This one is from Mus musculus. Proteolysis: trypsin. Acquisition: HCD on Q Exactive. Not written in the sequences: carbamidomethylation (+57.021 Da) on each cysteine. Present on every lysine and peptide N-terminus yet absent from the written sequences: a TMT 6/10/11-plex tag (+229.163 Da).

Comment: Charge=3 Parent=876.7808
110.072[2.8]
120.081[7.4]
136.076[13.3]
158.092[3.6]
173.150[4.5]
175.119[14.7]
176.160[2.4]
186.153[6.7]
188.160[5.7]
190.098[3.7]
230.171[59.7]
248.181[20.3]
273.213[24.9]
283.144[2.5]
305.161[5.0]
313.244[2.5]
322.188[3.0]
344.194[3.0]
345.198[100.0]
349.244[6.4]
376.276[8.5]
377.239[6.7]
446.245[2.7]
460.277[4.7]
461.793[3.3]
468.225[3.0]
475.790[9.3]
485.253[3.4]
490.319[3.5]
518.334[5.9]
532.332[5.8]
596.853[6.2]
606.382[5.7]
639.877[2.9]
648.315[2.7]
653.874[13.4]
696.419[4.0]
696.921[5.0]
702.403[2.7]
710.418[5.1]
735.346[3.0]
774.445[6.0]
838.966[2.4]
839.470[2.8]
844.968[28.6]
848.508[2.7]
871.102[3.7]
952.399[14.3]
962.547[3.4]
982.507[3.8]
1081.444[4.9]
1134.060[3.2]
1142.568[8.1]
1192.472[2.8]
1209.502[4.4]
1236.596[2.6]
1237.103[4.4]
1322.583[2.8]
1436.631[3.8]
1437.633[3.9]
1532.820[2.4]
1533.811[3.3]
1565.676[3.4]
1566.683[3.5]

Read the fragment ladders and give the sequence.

Precursor at m/z 876.7808 and 3+, hence neutral mass 2627.321 Da.

y series read C-terminus first; origin at water plus a proton (19.018):
y1 175.119: +156.101 = R
y2 322.188: +147.069 = F
y3 485.253: +163.065 = Y
y4 648.315: +163.062 = Y
y5 735.346: +87.031 = S
y7 952.399: +217.053 = maybe C(+57.02) + G; order not shown
y8 1081.444: +129.045 = E
y9 1209.502: +128.058 = Q
y10 1322.583: +113.081 = L/I
y11 1436.631: +114.048 = N
y12 1565.676: +129.045 = E
Going from the last y ion to the whole peptide (MH+): 1062.65 = an unread stretch

b series, read from the N-terminus, starting from a proton (1.007):
b1 345.198: +344.191 = perhaps D, after taking off the terminal +229.16
b2 446.245: +101.047 = T

Given the precursor mass, the b ion at 446.245 and the y ion at 1565.676 break bonds that are 617.41 apart: an unread stretch

Sequence with mass gaps: {344.191}T{617.41}ENLQE{217.053}SYYFR. Mass does not tell L from I, so L stands for either.

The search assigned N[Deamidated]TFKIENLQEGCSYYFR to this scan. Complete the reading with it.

[TMT6plex]-N[Deamidated] accounts for the 344.191 gap (calc. 344.190).
FK[TMT6plex]I accounts for the 617.41 gap (calc. 617.410).
GC[Carbamidomethyl] accounts for the 217.053 gap (calc. 217.052).
Peptide mass: 2627.310 Da (calculated).

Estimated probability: 99%
Peaks accounted for:
y1 175.12
y2 322.19
y3 485.25
y4 648.32
y5 735.35
y7 952.40
y8 1081.44
y9 1209.50
y10 1322.58
y11 1436.63
y12 1565.68
y16(2+) 1142.57
b1 345.20
b2 446.25
b4(2+) 475.79
b5(2+) 532.33
b6(2+) 596.85
b7(2+) 653.87
b8(2+) 710.42
b9(2+) 774.45
b10(2+) 838.97
y1-NH3 158.09
y2-NH3 305.16
y3-NH3 468.23
y9-NH3 1192.47
y16-NH3(2+) 1134.06
prec-NH3(3+) 871.10
int TFK 606.38
immonium F 120.08
immonium Y 136.08
tag ion 230.17
b10(2+) isotope 839.47
y11 isotope 1437.63
y12 isotope 1566.68